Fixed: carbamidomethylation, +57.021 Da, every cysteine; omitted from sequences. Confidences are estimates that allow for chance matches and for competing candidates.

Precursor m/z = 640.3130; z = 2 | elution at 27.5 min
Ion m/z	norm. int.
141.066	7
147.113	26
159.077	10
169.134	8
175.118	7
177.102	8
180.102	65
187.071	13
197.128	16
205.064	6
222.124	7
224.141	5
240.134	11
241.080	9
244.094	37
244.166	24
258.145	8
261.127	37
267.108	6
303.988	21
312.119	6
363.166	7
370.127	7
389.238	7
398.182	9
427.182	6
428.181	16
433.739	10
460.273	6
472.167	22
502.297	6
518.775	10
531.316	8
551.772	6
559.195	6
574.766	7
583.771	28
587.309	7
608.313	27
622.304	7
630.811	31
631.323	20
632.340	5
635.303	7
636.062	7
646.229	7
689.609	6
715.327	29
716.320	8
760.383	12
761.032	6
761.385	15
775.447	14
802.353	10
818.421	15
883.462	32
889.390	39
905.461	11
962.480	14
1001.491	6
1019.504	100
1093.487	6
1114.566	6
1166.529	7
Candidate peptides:
1. IM(ox)GGSGTEAALEK 99%
Modified residues: oxidation on M2
Elemental formula: C52H90N14O21S
Error: -0.9 ppm
Intensity explained: 36%
Annotation: {"y(1)": 147.113, "b(2)-64": 197.128, "y(2)-18": 258.145, "b(2)": 261.127, "y(3)": 389.238, "y(4)": 460.273, "y(5)": 531.316, "y(12)-64^2": 551.772, "y(12)-18^2": 574.766, "y(12)^2": 583.771, "parent-64^2": 608.313, "b(9)-18": 802.353, "y(8)": 818.421, "y(9)": 905.461, "y(10)": 962.480, "y(11)-18": 1001.491, "y(11)": 1019.504, "y(12)": 1166.529}
Looks chimeric with: DAGFSSPDGSDPK, 2+, precursor 640.27. Ions: b(2) 187.071, b(3) 244.094, y(2) 244.166, y(7) 715.327, y(9) 889.390, y(11) 1093.487

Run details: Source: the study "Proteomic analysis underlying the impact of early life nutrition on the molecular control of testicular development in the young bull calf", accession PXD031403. The sample was prepared from Bos taurus. The protein sample was treated with trypsin for digestion. The instrument was Q Exactive, and the fragmentation method was HCD.